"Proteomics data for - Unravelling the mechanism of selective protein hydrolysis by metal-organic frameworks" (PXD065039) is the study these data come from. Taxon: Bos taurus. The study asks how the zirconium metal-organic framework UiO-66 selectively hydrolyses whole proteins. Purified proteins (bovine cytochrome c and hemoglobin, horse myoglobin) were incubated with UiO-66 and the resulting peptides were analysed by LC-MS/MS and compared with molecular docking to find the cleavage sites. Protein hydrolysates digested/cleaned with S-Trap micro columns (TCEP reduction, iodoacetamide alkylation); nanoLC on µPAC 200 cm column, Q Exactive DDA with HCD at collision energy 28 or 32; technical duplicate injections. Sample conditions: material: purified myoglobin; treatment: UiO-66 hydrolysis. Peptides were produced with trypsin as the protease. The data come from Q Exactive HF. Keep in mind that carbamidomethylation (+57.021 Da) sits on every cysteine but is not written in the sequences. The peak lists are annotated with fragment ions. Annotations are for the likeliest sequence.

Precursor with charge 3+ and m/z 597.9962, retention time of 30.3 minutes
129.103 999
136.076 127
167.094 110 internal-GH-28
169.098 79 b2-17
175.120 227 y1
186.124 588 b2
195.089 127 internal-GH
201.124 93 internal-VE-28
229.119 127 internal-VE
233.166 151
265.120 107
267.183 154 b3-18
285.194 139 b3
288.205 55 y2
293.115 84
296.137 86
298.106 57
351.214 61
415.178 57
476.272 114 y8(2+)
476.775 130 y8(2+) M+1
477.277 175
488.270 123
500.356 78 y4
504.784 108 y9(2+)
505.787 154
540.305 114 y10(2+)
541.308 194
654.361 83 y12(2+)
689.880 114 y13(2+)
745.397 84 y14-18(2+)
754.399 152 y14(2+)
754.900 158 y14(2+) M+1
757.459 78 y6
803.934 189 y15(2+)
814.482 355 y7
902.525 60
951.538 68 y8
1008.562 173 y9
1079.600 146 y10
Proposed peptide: GKVEADIAGHGQEVLIR
How sure: almost certain
Modified residues: none; Precursor mass error: +1.6 ppm; Share of listed intensity explained: 61%; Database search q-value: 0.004; From protein: Myoglobin (MB, P68082); Protein positions: 16-32; Protein's organism: Equus caballus; Stretches of unproven order: G1-K2, D6-I7, Q12-E13, V14-L15